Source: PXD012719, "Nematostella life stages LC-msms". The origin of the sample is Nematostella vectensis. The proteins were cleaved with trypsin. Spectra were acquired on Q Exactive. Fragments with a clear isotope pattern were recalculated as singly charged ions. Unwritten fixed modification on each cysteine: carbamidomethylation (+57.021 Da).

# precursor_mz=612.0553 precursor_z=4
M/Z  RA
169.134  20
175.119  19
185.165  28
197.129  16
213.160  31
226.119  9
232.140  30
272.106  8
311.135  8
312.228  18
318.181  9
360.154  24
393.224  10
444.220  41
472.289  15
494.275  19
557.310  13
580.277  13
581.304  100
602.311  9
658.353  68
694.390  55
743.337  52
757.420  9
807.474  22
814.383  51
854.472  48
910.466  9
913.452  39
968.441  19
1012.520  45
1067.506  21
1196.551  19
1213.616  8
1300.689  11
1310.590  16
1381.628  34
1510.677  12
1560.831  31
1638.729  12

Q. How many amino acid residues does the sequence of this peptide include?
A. Number of residues: 21.

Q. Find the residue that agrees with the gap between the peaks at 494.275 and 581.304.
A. For a gap of 87.029, the match is serine (S), with residue mass 87.032.

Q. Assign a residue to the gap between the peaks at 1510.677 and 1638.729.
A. Gap of 128.052 observed, consistent with residue mass 128.059 for glutamine (Q).

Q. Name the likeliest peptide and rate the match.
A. WAGHQYPQVENAEQLLSTAFR (confidence 99%)

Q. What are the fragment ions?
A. 175.119 -> y1, 226.119 -> internal PQ, 393.224 -> y3, 494.275 -> y4, 581.304 -> y5, 694.390 -> y6, 743.337 -> b6, 807.474 -> y7, 968.441 -> b8, 1067.506 -> b9, 1196.551 -> b10, 1310.590 -> b11, 1381.628 -> b12, 1510.677 -> b13, 1638.729 -> b14

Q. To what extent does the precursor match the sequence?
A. The mass error is +2.0 ppm, as the calculated m/z is 612.0541.

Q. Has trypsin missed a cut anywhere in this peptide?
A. Zero.

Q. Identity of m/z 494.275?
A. That peak, m/z 494.275, is y4: the last 4 residues (TAFR), charge 1+.